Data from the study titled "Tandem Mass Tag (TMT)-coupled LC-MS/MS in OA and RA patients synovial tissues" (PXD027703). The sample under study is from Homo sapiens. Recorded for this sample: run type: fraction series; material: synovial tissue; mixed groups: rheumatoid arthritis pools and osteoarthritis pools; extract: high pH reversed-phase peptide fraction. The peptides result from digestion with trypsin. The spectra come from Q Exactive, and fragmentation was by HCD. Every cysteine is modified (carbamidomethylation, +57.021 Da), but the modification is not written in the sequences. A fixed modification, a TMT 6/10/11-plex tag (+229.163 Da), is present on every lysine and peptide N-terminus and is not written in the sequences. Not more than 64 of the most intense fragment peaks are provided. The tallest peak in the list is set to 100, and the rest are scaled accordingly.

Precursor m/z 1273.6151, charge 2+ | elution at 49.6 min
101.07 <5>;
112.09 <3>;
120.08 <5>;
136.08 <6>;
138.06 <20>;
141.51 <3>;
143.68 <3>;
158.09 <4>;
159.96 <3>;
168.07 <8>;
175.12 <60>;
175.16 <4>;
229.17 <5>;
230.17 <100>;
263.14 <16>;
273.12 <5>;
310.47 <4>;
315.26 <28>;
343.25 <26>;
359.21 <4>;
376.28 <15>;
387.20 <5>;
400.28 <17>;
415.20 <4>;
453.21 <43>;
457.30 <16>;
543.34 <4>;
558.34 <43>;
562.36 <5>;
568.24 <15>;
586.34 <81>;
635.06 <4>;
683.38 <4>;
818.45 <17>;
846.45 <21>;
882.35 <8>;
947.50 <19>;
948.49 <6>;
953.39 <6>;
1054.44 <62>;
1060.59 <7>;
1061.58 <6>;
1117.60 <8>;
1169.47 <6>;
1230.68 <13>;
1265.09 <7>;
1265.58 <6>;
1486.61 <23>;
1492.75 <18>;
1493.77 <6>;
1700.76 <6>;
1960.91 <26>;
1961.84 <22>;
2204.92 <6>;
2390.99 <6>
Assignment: IGGEPYTLGLFDTAGQEDYDR
Confidence in the match: confident
Lower-ranked matches: nothing close
Calculated mass: 2545.2176 Da
Precursor error: -0.7 ppm
Bonds covered: 17 of 20
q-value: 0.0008
Protein: Cell division control protein 42 homolog (CDC42, P60953)
Protein positions: 46-66
Stretches of unproven order: G15-E17, Y19-D20
Fragment assignments: Q immonium = 101.07; R-NH3 immonium = 112.09; F immonium = 120.08; Y immonium = 136.08; y1-NH3 = 158.09; y1 = 175.12; intact tag = 230.17; y2-NH3 = 273.12; a1 = 315.26; b1 = 343.25; b2 = 400.28; y3 = 453.21; b3 = 457.30; a4 = 558.34; y4 = 568.24; b4 = 586.34; b5 = 683.38; b6 = 846.45; y7 = 882.35; b7 = 947.50; y8 = 953.39; y9 = 1054.44; b8 = 1060.59; b9 = 1117.60; y10 = 1169.47; b10 = 1230.68; precursor-NH3++ = 1265.09; y15 = 1700.76; y17 = 1960.91